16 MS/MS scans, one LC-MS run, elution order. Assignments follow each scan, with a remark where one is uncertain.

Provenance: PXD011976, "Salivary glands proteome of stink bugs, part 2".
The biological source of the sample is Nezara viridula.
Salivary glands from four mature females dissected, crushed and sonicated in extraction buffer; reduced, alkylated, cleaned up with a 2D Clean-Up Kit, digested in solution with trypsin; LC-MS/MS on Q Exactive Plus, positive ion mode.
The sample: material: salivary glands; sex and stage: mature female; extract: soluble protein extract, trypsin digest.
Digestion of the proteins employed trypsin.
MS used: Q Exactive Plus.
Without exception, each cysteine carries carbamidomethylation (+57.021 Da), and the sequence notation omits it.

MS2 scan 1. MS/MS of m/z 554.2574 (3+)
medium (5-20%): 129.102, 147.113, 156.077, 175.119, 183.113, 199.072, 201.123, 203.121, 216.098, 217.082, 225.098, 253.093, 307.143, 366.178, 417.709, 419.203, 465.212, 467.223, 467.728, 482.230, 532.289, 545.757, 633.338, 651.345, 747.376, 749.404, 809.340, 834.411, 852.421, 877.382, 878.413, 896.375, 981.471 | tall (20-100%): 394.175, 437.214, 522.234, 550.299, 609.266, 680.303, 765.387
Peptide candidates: no confident match

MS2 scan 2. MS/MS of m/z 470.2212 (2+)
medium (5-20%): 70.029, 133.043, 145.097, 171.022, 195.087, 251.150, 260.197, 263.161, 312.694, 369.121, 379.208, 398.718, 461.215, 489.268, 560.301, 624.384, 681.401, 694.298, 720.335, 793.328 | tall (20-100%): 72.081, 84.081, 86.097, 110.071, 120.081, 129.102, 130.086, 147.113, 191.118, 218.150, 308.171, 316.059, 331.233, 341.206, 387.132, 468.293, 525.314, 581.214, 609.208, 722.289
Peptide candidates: not identified

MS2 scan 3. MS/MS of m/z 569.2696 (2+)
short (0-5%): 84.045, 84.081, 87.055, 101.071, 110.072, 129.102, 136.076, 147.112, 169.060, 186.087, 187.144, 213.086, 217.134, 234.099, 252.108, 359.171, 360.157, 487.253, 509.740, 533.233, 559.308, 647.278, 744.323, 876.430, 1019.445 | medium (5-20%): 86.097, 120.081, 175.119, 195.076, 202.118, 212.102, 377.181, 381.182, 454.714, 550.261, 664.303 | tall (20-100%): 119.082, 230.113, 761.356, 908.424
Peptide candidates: none found

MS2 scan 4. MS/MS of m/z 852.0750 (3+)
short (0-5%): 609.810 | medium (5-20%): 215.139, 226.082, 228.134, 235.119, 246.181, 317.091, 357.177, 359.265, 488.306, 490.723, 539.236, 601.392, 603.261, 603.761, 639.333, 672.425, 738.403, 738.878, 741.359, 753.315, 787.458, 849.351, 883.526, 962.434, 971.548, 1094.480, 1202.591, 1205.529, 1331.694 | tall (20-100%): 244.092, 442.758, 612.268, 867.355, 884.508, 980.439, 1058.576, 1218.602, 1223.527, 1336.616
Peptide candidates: unassigned
A peptide near this m/z would explain some peaks: HPSATDGSNINEICSSPNALEIVK (3+), giving b2 = 235.119, y2 = 246.181, y3 = 359.265, y4 = 488.306, y5 = 601.392, y6 = 672.425, b8 = 753.315, b9 = 867.355, y8 = 883.526, b10 = 980.439, b11 = 1094.480, b12 = 1223.527, b13 = 1336.616

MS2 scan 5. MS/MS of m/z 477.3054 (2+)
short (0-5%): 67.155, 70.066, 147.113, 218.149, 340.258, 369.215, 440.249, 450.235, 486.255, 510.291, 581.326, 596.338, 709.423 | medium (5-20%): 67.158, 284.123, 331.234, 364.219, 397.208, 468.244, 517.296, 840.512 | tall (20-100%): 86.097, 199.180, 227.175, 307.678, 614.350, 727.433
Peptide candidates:
1. LILELPQK [likely]
Annotation: immonium P = 70.066, immonium L/I = 86.097, y1 = 147.113, a2 = 199.180, b2 = 227.175, y5^2 = 307.678, b3 = 340.258, y6^2 = 364.219, int(ELPQ) = 468.244, y5-H2O = 596.338, y5 = 614.350, y6-H2O = 709.423, y6 = 727.433, y7 = 840.512

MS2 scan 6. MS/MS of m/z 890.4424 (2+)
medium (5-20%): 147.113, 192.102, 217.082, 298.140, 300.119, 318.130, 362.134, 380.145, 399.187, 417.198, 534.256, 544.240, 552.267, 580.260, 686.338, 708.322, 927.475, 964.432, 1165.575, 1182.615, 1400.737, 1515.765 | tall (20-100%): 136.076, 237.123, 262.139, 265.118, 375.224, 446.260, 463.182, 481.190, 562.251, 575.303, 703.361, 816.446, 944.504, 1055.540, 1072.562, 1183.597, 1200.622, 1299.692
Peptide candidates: unidentified

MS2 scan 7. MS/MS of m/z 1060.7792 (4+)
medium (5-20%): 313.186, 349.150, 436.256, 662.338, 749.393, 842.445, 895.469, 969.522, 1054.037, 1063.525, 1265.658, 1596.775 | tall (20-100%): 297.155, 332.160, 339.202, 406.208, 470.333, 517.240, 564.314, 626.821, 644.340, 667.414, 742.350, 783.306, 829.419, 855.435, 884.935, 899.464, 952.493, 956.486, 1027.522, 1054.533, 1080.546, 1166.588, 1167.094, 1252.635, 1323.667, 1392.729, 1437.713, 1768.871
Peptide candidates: unidentified

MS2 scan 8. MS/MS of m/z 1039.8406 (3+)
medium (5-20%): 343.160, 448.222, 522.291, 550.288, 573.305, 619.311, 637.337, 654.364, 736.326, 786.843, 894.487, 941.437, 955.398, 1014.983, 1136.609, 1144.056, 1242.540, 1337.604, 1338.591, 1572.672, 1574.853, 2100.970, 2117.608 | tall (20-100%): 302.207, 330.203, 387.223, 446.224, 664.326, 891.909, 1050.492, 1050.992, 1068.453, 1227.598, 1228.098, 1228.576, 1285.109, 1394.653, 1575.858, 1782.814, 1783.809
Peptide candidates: none found

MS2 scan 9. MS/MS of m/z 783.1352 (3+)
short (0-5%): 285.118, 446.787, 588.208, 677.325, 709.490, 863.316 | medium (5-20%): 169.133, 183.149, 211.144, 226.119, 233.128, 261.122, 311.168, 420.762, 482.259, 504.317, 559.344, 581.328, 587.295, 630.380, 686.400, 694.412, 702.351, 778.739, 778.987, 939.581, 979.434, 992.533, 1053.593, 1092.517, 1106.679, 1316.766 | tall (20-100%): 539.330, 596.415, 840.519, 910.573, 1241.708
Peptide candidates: unassigned

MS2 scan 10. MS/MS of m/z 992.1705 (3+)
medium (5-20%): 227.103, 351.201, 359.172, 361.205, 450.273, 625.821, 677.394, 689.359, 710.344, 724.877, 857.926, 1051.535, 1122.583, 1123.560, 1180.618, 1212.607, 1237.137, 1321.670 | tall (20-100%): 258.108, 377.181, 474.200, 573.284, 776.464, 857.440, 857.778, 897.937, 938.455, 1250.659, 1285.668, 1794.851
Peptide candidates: unassigned

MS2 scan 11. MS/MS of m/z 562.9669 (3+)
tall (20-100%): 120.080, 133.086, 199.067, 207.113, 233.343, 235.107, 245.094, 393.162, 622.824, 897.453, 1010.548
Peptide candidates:
1. ESLISFIEAAHWGVK [toss-up]
Annotation: immonium F = 120.080, b2-H2O = 199.067, int(SF-CO) = 207.113, int(SF) = 235.107, y11^2 = 622.824, y8 = 897.453, y9 = 1010.548

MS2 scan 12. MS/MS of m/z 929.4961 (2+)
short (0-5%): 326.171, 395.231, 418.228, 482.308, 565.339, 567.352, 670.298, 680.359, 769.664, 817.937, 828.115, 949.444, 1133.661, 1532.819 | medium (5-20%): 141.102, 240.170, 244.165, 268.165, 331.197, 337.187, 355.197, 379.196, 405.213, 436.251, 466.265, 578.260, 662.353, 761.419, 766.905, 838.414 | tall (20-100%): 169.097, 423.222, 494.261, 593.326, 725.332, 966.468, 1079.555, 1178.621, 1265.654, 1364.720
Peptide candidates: no reliable match

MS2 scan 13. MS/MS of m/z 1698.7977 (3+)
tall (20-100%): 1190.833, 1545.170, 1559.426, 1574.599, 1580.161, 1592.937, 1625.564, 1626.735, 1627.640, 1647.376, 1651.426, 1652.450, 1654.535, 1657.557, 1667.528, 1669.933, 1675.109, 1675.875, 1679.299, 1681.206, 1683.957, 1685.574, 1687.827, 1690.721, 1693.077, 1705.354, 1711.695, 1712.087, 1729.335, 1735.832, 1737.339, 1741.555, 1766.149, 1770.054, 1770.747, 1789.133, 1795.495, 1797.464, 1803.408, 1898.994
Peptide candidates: not identified

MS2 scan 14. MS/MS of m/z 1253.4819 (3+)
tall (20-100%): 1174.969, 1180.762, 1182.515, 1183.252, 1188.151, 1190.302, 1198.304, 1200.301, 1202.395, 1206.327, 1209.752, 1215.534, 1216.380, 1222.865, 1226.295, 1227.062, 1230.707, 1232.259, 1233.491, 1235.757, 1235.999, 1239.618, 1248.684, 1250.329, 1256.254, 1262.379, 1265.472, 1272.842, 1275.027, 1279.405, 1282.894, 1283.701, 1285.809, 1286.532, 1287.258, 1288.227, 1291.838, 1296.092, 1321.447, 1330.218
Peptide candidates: not identified

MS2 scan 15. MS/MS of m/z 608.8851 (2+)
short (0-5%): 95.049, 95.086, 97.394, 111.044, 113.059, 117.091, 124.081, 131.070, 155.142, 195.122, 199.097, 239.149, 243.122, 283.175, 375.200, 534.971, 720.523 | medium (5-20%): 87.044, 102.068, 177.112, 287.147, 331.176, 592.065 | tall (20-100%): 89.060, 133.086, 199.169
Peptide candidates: no peptide assigned

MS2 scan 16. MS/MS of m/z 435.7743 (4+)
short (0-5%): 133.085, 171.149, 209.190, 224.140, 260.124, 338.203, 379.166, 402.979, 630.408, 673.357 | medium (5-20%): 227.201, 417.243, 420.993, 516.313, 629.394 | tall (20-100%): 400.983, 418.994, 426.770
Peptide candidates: unidentified